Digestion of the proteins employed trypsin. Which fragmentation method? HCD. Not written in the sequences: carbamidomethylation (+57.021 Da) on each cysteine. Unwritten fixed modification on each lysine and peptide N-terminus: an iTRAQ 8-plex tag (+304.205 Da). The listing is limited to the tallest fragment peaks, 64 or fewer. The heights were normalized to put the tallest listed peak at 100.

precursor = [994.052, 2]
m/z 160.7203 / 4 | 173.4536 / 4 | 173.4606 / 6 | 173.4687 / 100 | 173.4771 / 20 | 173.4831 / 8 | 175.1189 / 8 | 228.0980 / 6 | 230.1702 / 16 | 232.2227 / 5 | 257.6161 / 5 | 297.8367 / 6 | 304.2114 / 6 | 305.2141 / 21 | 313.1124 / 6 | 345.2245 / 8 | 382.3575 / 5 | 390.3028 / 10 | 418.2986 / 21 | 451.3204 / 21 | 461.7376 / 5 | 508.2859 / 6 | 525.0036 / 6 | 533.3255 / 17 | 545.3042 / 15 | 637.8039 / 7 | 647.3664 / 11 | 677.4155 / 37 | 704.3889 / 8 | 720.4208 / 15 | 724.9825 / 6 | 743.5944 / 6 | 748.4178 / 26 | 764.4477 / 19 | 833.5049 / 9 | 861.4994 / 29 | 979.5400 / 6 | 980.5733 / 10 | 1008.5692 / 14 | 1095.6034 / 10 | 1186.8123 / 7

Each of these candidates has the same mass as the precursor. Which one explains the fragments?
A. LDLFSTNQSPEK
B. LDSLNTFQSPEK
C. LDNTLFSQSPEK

Final answer: C, LDNTLFSQSPEK. Series b and y, matched ions: 6 for A, 6 for B and 11 for C.

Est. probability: 0.99
Marked peaks: 451.3204: y(1) | 677.4155: y(3) | 764.4477: y(4) | 979.5400: y(6) | 418.2986: b(1) | 533.3255: b(2) | 647.3664: b(3) | 748.4178: b(4) | 861.4994: b(5) | 1008.5692: b(6) | 1095.6034: b(7) | 390.3028: a(1) | 720.4208: a(4) | 833.5049: a(5) | 980.5733: a(6) | 305.2141: cleaved tag